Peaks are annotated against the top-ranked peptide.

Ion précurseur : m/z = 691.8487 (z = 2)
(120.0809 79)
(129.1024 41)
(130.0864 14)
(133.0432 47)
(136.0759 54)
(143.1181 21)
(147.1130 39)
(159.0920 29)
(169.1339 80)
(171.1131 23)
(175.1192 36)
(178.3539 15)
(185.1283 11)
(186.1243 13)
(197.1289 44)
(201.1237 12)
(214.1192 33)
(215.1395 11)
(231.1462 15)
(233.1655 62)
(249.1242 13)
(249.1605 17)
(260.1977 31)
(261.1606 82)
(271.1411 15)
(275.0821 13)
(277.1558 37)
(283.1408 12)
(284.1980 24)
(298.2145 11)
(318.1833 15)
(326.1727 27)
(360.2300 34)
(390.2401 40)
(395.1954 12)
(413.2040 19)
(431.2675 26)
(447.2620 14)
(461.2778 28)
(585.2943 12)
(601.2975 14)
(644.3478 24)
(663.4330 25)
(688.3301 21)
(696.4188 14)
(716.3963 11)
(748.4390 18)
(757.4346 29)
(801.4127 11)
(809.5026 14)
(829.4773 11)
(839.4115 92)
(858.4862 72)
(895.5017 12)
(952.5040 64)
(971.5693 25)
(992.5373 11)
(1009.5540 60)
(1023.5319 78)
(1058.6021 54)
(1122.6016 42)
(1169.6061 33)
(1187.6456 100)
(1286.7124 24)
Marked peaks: 147.1130 y1+; 260.1977 y2+; 748.4390 y6+; 895.5017 y7+; 1009.5540 y9+; 585.2943 y10++; 214.1192 b2+; 129.1024 y1-H2O+; 130.0864 y1-NH3+; 186.1243 a2+; 120.0809 imm F; 133.0432 imm C(cam)
Top hit: (+43.01)-GLC(+57.02)GGFNNFIIK
Confidence: 65%
Precursor neutral mass: 1381.683 Da

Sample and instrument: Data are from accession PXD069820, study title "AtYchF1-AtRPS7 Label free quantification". The sample analysed here came from Arabidopsis thaliana. Label-free proteomics of Arabidopsis seedlings overexpressing AtYchF1 or AtRPS7 in their respective knockdown mutant backgrounds. Lines expressing interaction-deficient mutant forms are included to assess the functional significance of the YchF1–RPS7 interaction, with Columbia wild type as a control. Sample conditions: material: whole seedlings; time: 11 days old. Enzyme: trypsin. These are HCD spectra acquired on Orbitrap Fusion Lumos.